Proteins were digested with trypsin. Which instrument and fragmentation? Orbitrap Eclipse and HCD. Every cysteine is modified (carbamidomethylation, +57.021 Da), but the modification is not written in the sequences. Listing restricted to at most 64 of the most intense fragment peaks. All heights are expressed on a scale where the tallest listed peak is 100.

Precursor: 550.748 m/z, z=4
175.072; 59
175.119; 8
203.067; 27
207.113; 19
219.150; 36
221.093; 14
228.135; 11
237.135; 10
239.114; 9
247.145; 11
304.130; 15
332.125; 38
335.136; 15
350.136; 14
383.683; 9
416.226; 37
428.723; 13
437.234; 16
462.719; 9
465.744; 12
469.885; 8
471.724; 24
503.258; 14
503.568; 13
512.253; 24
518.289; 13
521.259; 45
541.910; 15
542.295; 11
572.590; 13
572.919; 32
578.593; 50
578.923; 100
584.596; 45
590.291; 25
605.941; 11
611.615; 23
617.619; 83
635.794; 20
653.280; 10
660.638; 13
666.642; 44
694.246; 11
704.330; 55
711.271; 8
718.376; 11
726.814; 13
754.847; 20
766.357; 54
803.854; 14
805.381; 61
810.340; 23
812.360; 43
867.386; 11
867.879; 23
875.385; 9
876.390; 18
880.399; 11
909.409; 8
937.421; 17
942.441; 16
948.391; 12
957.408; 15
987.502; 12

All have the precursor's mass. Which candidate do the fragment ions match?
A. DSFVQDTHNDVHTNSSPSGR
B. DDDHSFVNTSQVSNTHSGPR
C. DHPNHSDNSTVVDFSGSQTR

A, i.e. DSFVQDTHNDVHTNSSPSGR.

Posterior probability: 99%
Peak identities:
ion	m/z
a2	175.07
y1	175.12
b2	203.07
int(FV-CO)	219.15
int(VQ)	228.14
int(VH)	237.14
int(TH)	239.11
int(FV)	247.15
b3-H2O	332.13
b3	350.14
y4	416.23
y9-H2O++	462.72
y13+++	469.89
y9++	471.72
y5	503.26
y14+++	503.57
y10-H2O++	512.25
y10++	521.26
y15+++	541.91
y16+++	584.60
y6	590.29
y17+++	617.62
y12++	635.79
y18+++	666.64
y7	704.33
y14++	754.85
y15-NH3++	803.85
y8	805.38
y15++	812.36
y16-H2O++	867.39
y16-NH3++	867.88
y16++	876.39
y9	942.44